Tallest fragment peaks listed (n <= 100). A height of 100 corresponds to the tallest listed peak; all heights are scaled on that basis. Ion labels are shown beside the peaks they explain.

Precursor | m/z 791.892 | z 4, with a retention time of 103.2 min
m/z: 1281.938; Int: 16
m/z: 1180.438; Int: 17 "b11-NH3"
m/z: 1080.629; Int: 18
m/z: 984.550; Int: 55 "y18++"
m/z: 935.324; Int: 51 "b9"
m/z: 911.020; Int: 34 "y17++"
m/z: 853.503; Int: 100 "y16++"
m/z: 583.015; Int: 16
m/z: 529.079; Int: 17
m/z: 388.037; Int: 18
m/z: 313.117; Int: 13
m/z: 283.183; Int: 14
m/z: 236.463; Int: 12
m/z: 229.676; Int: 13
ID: EGTNSSEDDYVFDPTLSVQKDAAIHVAKK (0.60)
Precursor neutral mass: 3163.539 Da

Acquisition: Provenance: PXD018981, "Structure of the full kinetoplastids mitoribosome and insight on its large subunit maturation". Organisms in this study: Leishmania tarentolae and Trypanosoma cruzi cruzi. Digestion was done with trypsin. Note that the instrument was Q Exactive.